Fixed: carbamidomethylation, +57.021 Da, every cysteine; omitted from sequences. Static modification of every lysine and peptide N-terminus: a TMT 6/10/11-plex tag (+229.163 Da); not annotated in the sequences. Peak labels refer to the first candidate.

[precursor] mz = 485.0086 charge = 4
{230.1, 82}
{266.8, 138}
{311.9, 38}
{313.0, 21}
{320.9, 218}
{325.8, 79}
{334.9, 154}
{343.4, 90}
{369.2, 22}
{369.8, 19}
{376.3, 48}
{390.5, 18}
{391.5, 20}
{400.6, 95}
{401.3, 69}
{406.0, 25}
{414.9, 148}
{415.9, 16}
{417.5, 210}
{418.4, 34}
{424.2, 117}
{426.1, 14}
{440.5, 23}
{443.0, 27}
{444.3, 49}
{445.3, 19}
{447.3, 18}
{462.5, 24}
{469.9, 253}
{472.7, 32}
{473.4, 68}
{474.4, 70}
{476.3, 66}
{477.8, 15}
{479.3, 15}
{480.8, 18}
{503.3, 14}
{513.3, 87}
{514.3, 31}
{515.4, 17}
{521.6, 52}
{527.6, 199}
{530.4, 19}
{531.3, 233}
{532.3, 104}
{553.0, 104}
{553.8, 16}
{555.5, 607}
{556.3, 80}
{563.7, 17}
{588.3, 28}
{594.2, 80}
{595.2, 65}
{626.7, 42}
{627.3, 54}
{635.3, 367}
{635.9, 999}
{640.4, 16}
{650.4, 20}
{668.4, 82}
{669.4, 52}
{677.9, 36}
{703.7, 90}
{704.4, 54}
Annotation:
- y1 +K, 376.3
- y4++ +WDR, 417.5
- y6++ +FE, 555.5
- y7++ +C, 635.3
- y7+++, 424.2
- y8+++ +H, 469.9
- b1 +L, 343.4
- b2 +T, 444.3
- b3 +S, 531.3
- b4 +H, 668.4
- b4++, 334.9
- b5++ +C, 414.9
- b7++ +FE, 553.0
- b3-H2O, 513.3
- b9++ or y8++, 703.7
- b2 isotope, 445.3
Peptide: LTSHCFEWDRK
Confidence: very high, 99%
PTMs: only the fixed ones
Molecular formula: C81[13C]8H135N21[15N]2O23S
Error: +1.1 ppm
Cleavages seen: 7 of 10
From protein: Disks large-associated protein 5 (DLGAP5, Q15398)
Position in protein: 444-454
Species: Homo sapiens

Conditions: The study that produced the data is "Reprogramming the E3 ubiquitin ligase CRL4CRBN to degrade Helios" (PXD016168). The sample comes from Homo sapiens. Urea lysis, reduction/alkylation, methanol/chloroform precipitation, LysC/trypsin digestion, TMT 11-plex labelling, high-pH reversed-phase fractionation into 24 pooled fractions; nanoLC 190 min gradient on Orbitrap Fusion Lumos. Recorded for this sample: run type: fraction series; strain: Jurkat; material: cells; health: T-cell acute lymphoblastic leukemia cell line; time: 4 hours; tmt channels: vehicle (DMSO) x3, ALV1 1 µM, ALV2 1 µM; fraction: 2. Digested with trypsin. Precursors were fragmented using CID; instrument: Orbitrap Fusion Lumos. Fragment m/z values are accurate only to about 0.5.